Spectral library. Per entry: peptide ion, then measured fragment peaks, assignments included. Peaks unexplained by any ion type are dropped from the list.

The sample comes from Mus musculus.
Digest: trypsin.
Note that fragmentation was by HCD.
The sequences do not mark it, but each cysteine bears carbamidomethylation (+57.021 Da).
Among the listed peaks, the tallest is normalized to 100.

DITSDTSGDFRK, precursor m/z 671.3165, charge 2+
112.09: 4 = Imm-R-NH3;
120.08: 6 = Imm-F;
129.10: 25 = y(1)-H2O;
130.09: 10 = y(1)-NH3;
147.11: 14 = y(1);
201.12: 100 = a(2);
229.12: 31 = b(2);
286.10: 6 = int. TSD-H2O;
304.11: 6 = int. TSD;
312.16: 7 = b(3)-H2O;
330.17: 13 = b(3);
399.19: 5 = b(4)-H2O;
405.71: 4 = y(7)^2+;
450.28: 22 = y(3);
463.22: 6 = y(8)^2+;
506.73: 9 = y(9)^2+;
548.26: 7 = y(10)-H2O^2+;
557.26: 31 = y(10)^2+;
613.81: 5 = y(11)^2+;
622.33: 11 = y(5);
662.31: 12 = prec-H2O^2+;
709.36: 17 = y(6);
810.41: 21 = y(7);
925.44: 18 = y(8);
994.47: 4 = y(9)-H2O;
1012.47: 24 = y(9);
1113.52: 23 = y(10)
Confidence: high, 99%

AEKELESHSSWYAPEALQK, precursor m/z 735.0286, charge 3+
159.09: 17 = Imm-W;
173.09: 24 = a(2);
201.09: 14 = b(2);
257.16: 14 = y(2)-H2O;
258.14: 34 = y(2)-NH3;
275.17: 20 = y(2);
298.14: 23 = int. APE;
343.20: 17 = y(6)^2+;
388.26: 16 = y(3);
411.23: 8 = int. PEAL;
458.23: 15 = b(4);
459.29: 17 = y(4);
506.24: 11 = b(9)^2+;
540.75: 12 = b(10)-H2O^2+;
549.76: 10 = b(10)^2+;
685.39: 100 = y(6);
700.34: 11 = b(6);
708.85: 10 = y(12)^2+;
715.33: 10 = b(12)-H2O^2+;
724.34: 12 = b(12)^2+;
729.02: 10 = prec-H2O^3+;
756.43: 58 = y(7);
759.85: 15 = b(13)^2+;
873.43: 19 = y(15)^2+;
919.49: 37 = y(8);
924.45: 9 = b(8);
929.44: 8 = y(16)-NH3^2+;
937.95: 15 = y(16)^2+;
1002.00: 14 = y(17)^2+;
1098.51: 9 = b(10);
1099.52: 11 = b(10) 13C;
1105.57: 16 = y(9);
1192.60: 16 = y(10);
1279.62: 16 = y(11);
1518.69: 9 = b(13)
Confidence: high, 99%